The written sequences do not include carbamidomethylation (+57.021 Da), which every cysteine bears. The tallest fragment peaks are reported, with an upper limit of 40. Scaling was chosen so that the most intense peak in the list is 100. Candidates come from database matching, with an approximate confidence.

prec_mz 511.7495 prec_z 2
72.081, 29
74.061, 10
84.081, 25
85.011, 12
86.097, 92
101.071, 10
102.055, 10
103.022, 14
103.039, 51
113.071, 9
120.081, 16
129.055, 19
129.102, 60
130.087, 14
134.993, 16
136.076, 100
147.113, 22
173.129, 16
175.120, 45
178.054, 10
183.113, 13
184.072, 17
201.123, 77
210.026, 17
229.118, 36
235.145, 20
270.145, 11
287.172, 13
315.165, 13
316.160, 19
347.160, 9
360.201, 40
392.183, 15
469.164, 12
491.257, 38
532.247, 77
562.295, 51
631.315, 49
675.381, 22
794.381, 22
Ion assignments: 72.08 = immonium V, 86.10 = immonium L/I, 101.07 = immonium Q, 136.08 = immonium Y, 175.12 = y1, 201.12 = a2, 229.12 = b2, 316.16 = y6++, 360.20 = y3, 392.18 = b3, 491.26 = b4, 532.25 = y5, 631.32 = y6, 794.38 = y7
Likeliest peptide: DLYVGDGQR
Confidence: 0.98
Chemical formula: C43H67N13O16 | Theoretical neutral mass: 1021.4829 Da | Precursor mass error: +1.5 ppm | Matched intensity: 57% | Bonds covered: 5 of 8 | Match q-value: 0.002 | Organism: Saccharomyces cerevisiae | Peptide ends: one end was not made by the enzyme | Residues the ladder does not order: D1-L2, G5-D6, G7-Q8

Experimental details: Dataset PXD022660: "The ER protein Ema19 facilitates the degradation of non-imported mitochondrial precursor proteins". The study covers Chlamydomonas reinhardtii and Saccharomyces cerevisiae. Protein cleavage by trypsin. Instrument | Q Exactive HF. Fragment peaks have been charge-reduced to 1+ wherever their charge could be determined.